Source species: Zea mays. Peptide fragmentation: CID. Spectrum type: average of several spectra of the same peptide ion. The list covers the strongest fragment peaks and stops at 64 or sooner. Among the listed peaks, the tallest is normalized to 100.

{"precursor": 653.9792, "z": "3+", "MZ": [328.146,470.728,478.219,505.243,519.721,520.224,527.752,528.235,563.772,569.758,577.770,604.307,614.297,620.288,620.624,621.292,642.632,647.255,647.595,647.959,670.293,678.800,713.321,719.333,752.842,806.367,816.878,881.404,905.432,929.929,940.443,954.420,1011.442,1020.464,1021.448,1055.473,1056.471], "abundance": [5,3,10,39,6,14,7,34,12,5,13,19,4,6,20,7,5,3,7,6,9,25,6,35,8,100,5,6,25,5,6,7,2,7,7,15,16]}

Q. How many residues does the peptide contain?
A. Its length is 17 residues.

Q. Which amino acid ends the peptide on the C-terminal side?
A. That is arginine (R).

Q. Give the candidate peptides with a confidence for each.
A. TPEKPC(+57.02)LNDVSDVGSWR, probability 99%

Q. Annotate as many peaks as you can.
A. 328.146 [b3]; 470.728 [b8++]; 505.243 [y4]; 519.721 [b9-NH3++]; 528.235 [b9++]; 577.770 [b10++]; 604.307 [y5]; 620.288 [y16+++]; 621.292 [b11++]; 647.959 [p-H2O+++]; 670.293 [b12-NH3++]; 678.800 [b12++]; 713.321 [b6]; 719.333 [y6]; 752.842 [y13++]; 806.367 [y7]; 816.878 [y14++]; 881.404 [y15++]; 905.432 [y8]; 929.929 [y16++]; 940.443 [b8]; 1020.464 [y9]; 1055.473 [b9]; 1056.471 [b9 iso1]